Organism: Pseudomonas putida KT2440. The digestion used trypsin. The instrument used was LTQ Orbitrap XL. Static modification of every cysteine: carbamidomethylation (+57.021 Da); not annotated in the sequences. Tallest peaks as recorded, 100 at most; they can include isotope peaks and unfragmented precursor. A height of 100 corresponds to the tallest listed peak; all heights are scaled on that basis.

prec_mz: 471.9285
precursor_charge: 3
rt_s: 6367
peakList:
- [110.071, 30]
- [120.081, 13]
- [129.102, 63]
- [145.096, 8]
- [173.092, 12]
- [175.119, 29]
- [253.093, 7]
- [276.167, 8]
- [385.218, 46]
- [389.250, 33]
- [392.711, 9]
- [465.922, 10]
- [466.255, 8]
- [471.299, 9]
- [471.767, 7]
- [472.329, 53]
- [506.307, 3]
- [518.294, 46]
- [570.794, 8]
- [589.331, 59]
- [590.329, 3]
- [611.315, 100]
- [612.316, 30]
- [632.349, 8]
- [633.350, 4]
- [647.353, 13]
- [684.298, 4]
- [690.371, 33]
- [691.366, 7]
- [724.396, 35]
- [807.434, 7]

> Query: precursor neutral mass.
Neutral mass: 1412.764 Da; formula: (m/z − 1.00728) × 3.

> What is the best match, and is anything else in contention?
RVEPELTAELTR [99%]

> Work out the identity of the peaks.
mz,ion
120.081,b2-NH3^2+
145.096,internal TA-CO
173.092,internal TA
175.119,y1
276.167,y2
385.218,b3
389.250,y3
465.922,prec-H2O^3+
466.255,prec-H2O^3+ 13C
518.294,y4
570.794,y10-H2O^2+
589.331,y5
590.329,y5 13C
611.315,b5
612.316,b5 13C
690.371,y6
724.396,b6
807.434,b7-H2O